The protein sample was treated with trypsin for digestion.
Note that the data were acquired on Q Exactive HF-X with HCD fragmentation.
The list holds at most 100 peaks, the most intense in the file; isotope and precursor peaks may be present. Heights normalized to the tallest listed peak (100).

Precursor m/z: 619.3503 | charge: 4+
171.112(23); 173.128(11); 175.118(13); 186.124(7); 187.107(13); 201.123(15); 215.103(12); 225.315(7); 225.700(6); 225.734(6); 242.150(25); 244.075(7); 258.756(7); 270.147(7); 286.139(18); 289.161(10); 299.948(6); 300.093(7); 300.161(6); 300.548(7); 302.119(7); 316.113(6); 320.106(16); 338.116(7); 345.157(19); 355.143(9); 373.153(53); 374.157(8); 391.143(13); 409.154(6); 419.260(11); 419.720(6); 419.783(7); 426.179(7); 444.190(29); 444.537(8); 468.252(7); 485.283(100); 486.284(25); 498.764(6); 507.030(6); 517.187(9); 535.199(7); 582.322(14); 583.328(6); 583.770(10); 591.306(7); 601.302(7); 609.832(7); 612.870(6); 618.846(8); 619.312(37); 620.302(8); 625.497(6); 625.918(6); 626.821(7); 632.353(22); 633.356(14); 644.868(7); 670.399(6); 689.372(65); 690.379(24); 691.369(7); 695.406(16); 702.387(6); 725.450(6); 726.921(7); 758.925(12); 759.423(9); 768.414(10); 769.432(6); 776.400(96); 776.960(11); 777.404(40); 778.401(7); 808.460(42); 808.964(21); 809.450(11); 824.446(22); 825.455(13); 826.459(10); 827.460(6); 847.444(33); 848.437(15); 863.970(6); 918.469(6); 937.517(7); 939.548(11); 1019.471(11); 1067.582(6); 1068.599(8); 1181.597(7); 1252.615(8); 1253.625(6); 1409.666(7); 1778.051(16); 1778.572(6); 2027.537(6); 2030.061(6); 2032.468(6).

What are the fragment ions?
y4+ 419.260
y5+ +Y 582.322
y6+ +I 695.406
y7+ +E 824.446
y8+ +I 937.517
y10+ +DE 1181.597
y10++ 591.306
y11+ +A 1252.615
y11++ 626.821
y14++ +GLL 768.414
b2+ +AV 171.112
b3+ +D 286.139
b9+ 939.548
b15++ 769.432
b8-H2O+ 808.460
b8-NH3+ 809.450
precursor+++ 825.455
y5+ iso1 583.328
y11+ iso1 1253.625

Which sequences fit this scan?
AVDVLAKEIGLLADEIEIYGKSK [99%]

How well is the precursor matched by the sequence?
The error is +1.7 ppm relative to the theoretical m/z of 619.3493.

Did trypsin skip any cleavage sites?
2: after K7 and K21.